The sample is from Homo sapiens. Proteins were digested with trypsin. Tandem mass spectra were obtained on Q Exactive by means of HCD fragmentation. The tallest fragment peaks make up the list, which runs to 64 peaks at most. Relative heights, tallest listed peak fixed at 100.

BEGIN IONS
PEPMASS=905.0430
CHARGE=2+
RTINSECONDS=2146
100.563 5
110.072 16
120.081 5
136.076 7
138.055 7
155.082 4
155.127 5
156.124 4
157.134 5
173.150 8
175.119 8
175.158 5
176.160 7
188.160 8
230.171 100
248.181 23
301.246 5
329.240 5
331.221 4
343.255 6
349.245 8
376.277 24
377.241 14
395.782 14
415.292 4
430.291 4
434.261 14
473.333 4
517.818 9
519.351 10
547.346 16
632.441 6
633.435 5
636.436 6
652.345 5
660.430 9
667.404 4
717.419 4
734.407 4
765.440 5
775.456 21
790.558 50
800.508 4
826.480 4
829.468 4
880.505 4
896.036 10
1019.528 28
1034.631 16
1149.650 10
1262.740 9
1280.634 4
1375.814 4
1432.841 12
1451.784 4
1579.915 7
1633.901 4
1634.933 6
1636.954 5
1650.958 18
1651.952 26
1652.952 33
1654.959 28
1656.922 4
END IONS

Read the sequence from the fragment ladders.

The precursor is at m/z 905.0430, its charge is 2+, and its neutral mass is 1808.071 Da.

y series, reading in from the C-terminus, initial value water plus a proton (19.018):
y1 376.277: +357.259 = K(+229.16)
y3 790.558: +414.281 = maybe G + K(+229.16); order not shown
y5 1034.631: +244.073 = maybe D + E, or M(+15.99) + P; order not shown
y6 1149.650: +115.019 = D
y7 1262.740: +113.090 = L/I
y8 1375.814: +113.074 = L/I
y9 1432.841: +57.027 = G
Remainder from the last y ion to MH+: 376.24 = F with the terminal +229.16

Stepping through the b ions from the N-terminus, beginning from a proton (1.007):
b1 377.241: +376.234 = F with the terminal +229.16
b2 434.261: +57.020 = G
b3 547.346: +113.085 = L/I
b4 660.430: +113.084 = L/I
b5 775.456: +115.026 = D
b7 1019.528: +244.072 = maybe D + E, or M(+15.99) + P; order not shown
From the final b ion to the whole peptide (MH+ minus water): 771.54 = a stretch of undetermined residues

The steps fix (tmt)-FGLLD[244.072][414.281]K(tmt), where a mass stands for residues that they leave open. Read L as L or I.

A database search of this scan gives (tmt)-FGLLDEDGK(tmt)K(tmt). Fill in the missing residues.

ED accounts for the 244.072 gap (calc. 244.070).
GK(tmt) accounts for the 414.281 gap (calc. 414.279).
Its calculated mass is 1808.065 Da, and the precursor gives 1808.071.

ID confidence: near certain
Annotation: 376.28 = y1 | 790.56 = y3 | 1034.63 = y5 | 517.82 = y5²⁺ | 1149.65 = y6 | 1262.74 = y7 | 1375.81 = y8 | 1432.84 = y9 | 377.24 = b1 | 434.26 = b2 | 547.35 = b3 | 660.43 = b4 | 775.46 = b5 | 1019.53 = b7 | 717.42 = b9²⁺ | 349.25 = a1 | 519.35 = a3 | 896.04 = prec-H2O²⁺ | 120.08 = F immonium | 230.17 = tag ion